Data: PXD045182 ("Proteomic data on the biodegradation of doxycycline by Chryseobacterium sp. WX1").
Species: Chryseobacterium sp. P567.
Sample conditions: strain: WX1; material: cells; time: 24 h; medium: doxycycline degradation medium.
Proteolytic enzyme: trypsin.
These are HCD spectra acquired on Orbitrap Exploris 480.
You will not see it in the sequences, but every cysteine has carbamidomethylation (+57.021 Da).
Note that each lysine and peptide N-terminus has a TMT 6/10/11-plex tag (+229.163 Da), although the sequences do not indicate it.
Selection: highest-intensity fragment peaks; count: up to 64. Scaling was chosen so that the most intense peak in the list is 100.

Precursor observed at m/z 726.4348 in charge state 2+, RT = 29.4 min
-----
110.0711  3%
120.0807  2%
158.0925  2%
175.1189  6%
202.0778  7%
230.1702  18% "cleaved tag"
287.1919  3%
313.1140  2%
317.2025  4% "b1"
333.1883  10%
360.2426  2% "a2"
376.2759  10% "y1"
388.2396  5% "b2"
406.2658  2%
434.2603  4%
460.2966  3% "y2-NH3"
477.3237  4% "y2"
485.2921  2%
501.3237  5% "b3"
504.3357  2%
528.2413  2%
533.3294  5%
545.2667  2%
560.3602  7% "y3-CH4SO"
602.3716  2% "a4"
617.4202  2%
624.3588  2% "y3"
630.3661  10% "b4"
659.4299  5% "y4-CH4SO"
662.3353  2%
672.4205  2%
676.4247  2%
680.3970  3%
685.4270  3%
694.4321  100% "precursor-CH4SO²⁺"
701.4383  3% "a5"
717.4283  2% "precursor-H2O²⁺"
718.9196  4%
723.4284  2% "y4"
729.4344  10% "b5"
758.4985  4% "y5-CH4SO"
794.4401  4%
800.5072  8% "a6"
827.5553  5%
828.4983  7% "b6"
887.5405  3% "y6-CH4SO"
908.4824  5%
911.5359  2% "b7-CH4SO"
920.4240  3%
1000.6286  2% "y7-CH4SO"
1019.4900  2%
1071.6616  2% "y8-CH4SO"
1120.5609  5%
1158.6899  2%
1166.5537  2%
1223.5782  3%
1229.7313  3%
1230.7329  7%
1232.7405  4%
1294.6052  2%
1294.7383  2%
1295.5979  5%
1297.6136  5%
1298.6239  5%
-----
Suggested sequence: SALEVVM[+15.9949]TK
Assignment confidence: 90%
Modifications: oxidation on M7
Elemental formula: C58[13C]8H116N12[15N]2O19S
Calculated monoisotopic mass: 1450.8471 Da
Precursor error: +5.5 ppm
Share of listed intensity explained: 63%
Precursor neutral mass: 1450.855 Da